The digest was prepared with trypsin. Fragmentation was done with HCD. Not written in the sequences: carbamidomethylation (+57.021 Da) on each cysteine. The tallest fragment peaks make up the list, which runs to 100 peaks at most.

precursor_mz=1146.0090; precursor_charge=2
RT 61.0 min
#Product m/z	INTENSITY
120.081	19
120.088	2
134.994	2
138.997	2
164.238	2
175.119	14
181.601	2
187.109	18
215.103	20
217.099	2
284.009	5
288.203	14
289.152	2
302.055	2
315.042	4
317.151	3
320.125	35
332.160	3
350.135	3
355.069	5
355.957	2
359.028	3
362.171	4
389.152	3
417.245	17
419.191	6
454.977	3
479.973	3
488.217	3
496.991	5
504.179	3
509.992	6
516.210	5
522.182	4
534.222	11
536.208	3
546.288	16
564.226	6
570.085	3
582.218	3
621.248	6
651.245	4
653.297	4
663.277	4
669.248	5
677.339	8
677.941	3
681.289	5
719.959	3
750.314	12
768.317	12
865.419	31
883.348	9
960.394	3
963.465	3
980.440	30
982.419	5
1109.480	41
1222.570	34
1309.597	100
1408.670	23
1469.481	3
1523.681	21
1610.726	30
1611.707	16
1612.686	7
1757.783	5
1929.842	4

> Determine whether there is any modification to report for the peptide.
No, none.

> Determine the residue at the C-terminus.
It is arginine (R).

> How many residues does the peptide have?
Number of residues: 20.

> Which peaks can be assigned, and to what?
175.119 -> y1 +R; 288.203 -> y2 +I; 417.245 -> y3 +E; 546.288 -> y4 +E; 677.339 -> y5 +M; 865.419 -> y7 +ST; 980.440 -> y8 +D; 1109.480 -> y9 +E; 1222.570 -> y10 +L; 1309.597 -> y11 +S; 1408.670 -> y12 +V; 1523.681 -> y13 +D; 1610.726 -> y14 +S; 1757.783 -> y15 +F; 1929.842 -> y17 +GD; 215.103 -> b2 +DV; 362.171 -> b3 +F; 419.191 -> b4 +G; 534.222 -> b5 +D; 681.289 -> b6 +F; 768.317 -> b7 +S; 883.348 -> b8 +D; 982.419 -> b9 +V; 516.210 -> b5-H2O; 663.277 -> b6-H2O; 750.314 -> b7-H2O; 187.109 -> a2; 653.297 -> a6; 320.125 -> int(FGD); 350.135 -> int(DFS); 120.081 -> imm(F)

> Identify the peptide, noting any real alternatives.
  DVFGDFSDVSLEDSTMEEIR | confident, 99%

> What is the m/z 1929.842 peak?
m/z 1929.842 is labelled y17, which refers to the last 17 residues (GDFSDVSLEDSTMEEIR), charge 1+.

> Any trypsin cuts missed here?
Zero missed sites.

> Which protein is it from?
Uncharacterized protein C19orf44 (C19orf44, Q9H6X5), residues 13 to 32.

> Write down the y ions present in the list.
y1, y2, y3, y4, y5, y7, y8, y9, y10, y11, y12, y13, y14, y15 and y17.